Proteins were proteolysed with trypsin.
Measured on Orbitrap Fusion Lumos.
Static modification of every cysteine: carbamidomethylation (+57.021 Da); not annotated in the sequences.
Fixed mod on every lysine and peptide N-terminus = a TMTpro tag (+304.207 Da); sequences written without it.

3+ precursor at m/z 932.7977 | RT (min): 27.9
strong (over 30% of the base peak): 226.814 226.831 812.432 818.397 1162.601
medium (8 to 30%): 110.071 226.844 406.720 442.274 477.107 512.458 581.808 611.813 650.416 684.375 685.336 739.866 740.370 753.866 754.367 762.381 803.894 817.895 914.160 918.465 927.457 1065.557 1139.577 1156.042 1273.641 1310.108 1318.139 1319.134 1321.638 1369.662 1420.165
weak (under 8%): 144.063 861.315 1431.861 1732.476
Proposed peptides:
- HNQQPTETEHQPGNEDKQA	99%
Calculated mass: 2795.3720 Da
Error: -0.3 ppm
Backbone bonds with an ion: 9 of 18
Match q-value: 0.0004
Residues whose order the peaks leave open: N2-Q3, P5-E7, T8-E9, G13-D16, K17-A19
Peak identities:
110.07: immonium H
406.72: b4 2+
442.27: b1
581.81: y8 2+
611.81: b8-H2O 2+
650.42: y3
684.38: b3
685.34: b9 2+
753.87: b10 2+
754.37: b10 2+ 13C
812.43: b4
817.90: b11 2+
818.40: b11 2+ 13C
1065.56: y7
1139.58: b7
1162.60: y8
1273.64: y9-NH3
1369.66: b9